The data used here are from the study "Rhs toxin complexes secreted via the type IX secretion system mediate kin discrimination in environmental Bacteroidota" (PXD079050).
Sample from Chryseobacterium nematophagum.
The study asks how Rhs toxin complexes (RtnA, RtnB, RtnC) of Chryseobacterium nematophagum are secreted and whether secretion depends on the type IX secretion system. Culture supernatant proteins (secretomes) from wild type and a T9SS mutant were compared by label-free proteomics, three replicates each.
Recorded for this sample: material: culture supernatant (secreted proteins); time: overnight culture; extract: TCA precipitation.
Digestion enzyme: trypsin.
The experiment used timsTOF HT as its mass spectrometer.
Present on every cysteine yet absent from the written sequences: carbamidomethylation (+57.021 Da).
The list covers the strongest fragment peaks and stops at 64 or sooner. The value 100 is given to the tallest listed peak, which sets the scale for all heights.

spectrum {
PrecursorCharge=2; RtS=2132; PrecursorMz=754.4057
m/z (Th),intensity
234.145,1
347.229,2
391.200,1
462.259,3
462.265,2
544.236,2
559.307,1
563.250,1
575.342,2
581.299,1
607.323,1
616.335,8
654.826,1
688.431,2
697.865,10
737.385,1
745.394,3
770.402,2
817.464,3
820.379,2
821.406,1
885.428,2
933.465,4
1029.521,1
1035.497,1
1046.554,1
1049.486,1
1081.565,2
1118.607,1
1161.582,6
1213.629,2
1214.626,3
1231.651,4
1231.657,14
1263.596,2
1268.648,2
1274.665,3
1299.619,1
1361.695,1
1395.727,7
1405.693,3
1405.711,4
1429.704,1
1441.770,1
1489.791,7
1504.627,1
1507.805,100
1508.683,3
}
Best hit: LYNGDKELIDLSK (prob. 99%)
Precursor mass error: +2.6 ppm
Bonds covered: 11 of 12
Stretches of unproven order: G4-D5
Annotation:
1507.81 prec
697.87 y12(2+)
616.34 y11(2+)
1161.58 b10
1231.65 y11
933.47 b8
745.39 prec-H2O(2+)
1214.63 y11-NH3
817.46 y7
1274.67 b11
462.26 y4
1213.63 y11-H2O
347.23 y3
688.43 y6
575.34 y5
820.38 b7
581.30 b10(2+)
391.20 b3
607.32 y11-H2O(2+)
563.25 b5
559.31 y10(2+)
1029.52 b9-NH3
1361.70 b12
1046.55 b9
234.15 y2